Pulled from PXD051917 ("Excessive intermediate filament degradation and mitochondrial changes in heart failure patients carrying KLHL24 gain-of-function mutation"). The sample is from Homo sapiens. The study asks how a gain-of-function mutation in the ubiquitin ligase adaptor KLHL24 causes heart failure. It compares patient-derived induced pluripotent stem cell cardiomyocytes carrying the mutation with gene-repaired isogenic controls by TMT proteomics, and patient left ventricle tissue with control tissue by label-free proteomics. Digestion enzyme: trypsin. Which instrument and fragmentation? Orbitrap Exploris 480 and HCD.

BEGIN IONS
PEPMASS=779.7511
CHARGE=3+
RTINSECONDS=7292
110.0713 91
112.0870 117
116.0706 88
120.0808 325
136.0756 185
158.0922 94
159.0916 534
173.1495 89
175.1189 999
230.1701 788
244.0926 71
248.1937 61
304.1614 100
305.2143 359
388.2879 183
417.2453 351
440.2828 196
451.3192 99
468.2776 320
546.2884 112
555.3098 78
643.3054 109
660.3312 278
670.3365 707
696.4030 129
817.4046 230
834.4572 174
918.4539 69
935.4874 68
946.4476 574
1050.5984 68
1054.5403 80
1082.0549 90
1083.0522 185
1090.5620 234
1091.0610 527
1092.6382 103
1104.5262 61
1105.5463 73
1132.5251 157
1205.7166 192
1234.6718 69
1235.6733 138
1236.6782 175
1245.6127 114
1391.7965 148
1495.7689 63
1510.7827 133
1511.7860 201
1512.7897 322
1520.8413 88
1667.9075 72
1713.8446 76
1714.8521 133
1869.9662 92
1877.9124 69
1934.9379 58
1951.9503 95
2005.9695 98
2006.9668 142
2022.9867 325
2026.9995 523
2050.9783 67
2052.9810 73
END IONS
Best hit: [+304.2071]-YSDFEWLK[+304.2071]NELER [confident, 99%]
PTMs: a TMTpro tag on the N-terminus and a TMTpro tag on K8
Elemental formula: C95[13C]14H163N21[15N]4O31
Calculated mass: 2336.2298 Da
Matched intensity: 57%
Bonds covered: 12 of 12
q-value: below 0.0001
Organism: Homo sapiens
Measured neutral mass: 2336.231 Da
Fragment annotation:
  112.0870 imm(R-NH3)
  120.0808 imm(F)
  136.0756 imm(Y)
  158.0922 y1-NH3
  159.0916 imm(W)
  175.1189 y1
  244.0926 NE internal
  304.1614 y2
  305.2143 whole tag
  417.2453 y3
  440.2828 a1
  468.2776 b1
  546.2884 y4
  555.3098 b2
  643.3054 y5-NH3
  660.3312 y5
  670.3365 b3
  696.4030 y8++
  817.4046 b4
  834.4572 y10++
  918.4539 a5
  935.4874 y12++
  946.4476 b5
  1092.6382 y6
  1104.5262 a6
  1132.5251 b6
  1205.7166 y7
  1245.6127 b7
  1391.7965 y8
  1520.8413 y9
  1667.9075 y10
  1869.9662 y12